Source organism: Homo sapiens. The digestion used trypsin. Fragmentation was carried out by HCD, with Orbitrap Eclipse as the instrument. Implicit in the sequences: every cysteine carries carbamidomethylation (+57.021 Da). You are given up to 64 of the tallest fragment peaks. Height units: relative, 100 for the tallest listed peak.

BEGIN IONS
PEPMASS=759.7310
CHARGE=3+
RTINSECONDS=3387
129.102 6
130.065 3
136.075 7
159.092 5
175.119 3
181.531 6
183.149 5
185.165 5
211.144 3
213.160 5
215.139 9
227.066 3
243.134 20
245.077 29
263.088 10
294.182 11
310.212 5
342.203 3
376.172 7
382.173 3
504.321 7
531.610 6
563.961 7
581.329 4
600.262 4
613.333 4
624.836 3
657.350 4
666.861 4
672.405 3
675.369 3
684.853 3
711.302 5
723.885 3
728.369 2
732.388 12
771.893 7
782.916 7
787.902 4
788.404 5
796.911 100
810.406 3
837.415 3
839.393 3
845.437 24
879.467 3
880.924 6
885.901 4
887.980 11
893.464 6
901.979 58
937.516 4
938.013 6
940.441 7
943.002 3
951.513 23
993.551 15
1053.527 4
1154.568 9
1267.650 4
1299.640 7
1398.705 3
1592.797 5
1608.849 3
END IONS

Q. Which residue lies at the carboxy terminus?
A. Aspartate (D).

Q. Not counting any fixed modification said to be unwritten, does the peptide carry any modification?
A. No, none.

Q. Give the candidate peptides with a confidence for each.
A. PPVPLPAPSHPASTNEPIVLED 0.99

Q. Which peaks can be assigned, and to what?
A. 263.09 (y2); 376.17 (y3); 294.18 (b3); 504.32 (b5); 672.41 (b7); 993.55 (b10); 581.33 (b12 2+); 624.84 (b13 2+); 675.37 (b14 2+); 732.39 (b15 2+); 1592.80 (b16); 796.91 (b16 2+); 845.44 (b17 2+); 901.98 (b18 2+); 951.51 (b19 2+); 245.08 (y2-H2O); 787.90 (b16-H2O 2+); 788.40 (b16-NH3 2+); 893.46 (b18-NH3 2+); 943.00 (b19-NH3 2+); 183.15 (PL-CO internal); 185.17 (IV-CO internal); 211.14 (PL internal); 213.16 (IV internal); 215.14 (LE-CO internal); 243.13 (LE internal); 310.21 (VPL internal); 342.20 (VLE internal); 600.26 (PASTNE internal)

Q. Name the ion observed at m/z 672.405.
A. m/z 672.405 is labelled b7, which refers to the first 7 residues (PPVPLPA), charge 1+.